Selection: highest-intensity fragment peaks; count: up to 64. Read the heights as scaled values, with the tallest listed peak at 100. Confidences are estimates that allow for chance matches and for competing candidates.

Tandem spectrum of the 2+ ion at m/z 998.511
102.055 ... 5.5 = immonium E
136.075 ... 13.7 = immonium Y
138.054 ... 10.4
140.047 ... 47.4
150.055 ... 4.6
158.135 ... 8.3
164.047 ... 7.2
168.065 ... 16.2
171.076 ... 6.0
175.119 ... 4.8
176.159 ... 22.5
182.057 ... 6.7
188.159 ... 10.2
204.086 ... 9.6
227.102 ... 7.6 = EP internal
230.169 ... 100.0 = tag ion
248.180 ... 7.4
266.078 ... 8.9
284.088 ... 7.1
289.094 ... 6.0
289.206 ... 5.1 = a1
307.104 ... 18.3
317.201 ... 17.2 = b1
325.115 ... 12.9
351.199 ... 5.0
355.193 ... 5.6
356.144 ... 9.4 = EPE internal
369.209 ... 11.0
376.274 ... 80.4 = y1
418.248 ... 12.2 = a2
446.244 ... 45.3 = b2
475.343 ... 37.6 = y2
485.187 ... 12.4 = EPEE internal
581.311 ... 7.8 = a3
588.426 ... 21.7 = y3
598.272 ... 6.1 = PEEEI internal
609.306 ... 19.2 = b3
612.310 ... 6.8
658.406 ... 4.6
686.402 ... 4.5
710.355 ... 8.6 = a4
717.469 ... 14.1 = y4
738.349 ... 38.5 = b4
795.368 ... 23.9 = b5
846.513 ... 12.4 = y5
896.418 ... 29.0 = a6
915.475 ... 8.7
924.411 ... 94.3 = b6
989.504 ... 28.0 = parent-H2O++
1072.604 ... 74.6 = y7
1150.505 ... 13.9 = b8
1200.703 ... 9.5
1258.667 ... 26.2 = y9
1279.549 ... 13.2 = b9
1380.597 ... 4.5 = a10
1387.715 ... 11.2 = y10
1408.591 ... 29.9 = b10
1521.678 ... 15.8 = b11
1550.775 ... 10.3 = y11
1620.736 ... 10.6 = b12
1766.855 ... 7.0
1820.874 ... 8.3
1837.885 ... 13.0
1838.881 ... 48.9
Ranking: {"[+229.1629]-SEYEGEPEEEIVK[+229.1629]": "confident"}
Calculated mass: 1995.0090 Da
Backbone bonds with an ion: 11 of 12
From protein: Spectrin beta chain (NEMVEDRAFT_v1g165235, A7S1C0)
Protein positions: 1002-1014
Termini: one end was not made by the enzyme

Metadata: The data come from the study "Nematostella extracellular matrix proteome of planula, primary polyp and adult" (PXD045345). The sample analysed here came from Nematostella vectensis. The sample: material: decellularized mesoglea (extracellular matrix). Cleaved with trypsin. Data acquired on Q Exactive.